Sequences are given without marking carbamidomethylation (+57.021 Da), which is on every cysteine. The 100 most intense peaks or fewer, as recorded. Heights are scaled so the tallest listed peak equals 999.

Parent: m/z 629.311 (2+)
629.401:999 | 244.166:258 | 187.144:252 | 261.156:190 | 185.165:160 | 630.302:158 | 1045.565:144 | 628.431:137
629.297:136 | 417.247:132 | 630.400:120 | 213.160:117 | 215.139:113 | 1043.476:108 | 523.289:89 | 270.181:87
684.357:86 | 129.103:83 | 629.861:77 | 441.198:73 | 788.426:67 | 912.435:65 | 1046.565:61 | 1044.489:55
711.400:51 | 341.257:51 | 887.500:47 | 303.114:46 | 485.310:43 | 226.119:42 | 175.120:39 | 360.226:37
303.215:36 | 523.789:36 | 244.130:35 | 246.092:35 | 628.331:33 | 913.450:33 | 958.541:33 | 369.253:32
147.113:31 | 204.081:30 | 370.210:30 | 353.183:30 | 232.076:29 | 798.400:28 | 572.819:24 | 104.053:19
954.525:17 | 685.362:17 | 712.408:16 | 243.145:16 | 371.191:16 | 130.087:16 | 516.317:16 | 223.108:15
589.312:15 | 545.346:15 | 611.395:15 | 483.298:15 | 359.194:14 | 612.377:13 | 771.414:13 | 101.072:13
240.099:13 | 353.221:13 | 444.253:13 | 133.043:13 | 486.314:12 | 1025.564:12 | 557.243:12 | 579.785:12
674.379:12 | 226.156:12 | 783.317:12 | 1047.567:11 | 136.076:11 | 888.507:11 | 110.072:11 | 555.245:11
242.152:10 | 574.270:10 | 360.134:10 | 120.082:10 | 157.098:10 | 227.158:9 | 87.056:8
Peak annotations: y1 +K = 147.113, y2 +P = 244.166, y3 +D = 359.194, y6 +PEV = 684.357, y7 +N = 798.400, y8 +N = 912.435, y9 +M = 1043.476, b2 +TL = 215.139, b5 +MNN = 574.270, y1-H2O = 129.103, y1-NH3 = 130.087, y2-H2O = 226.156, b5-NH3 = 557.243, a2 = 187.144, MNN internal = 360.134, PEVD internal = 441.198, immonium N = 87.056, immonium M = 104.053, y6+i = 685.362, y9+i = 1044.489
Match: TLMNNPEVDPK
ID confidence: 99%
Modifications: none; Theoretical neutral mass: 1256.6071 Da; Backbone bonds with an ion: 7 of 10; From protein: 5-demethoxyubiquinone hydroxylase, mitochondrial (coq7, A0A9P0EBV5); Neutral mass: 1256.607 Da; Stretches of unproven order: T1-L2, P6-V8

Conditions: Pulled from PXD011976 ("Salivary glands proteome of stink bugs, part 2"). The analysed material came from Nezara viridula. Experimental condition: material: salivary glands; sex and stage: mature female; extract: soluble protein extract, trypsin digest. Cleavage enzyme: trypsin. Instrument | Q Exactive Plus.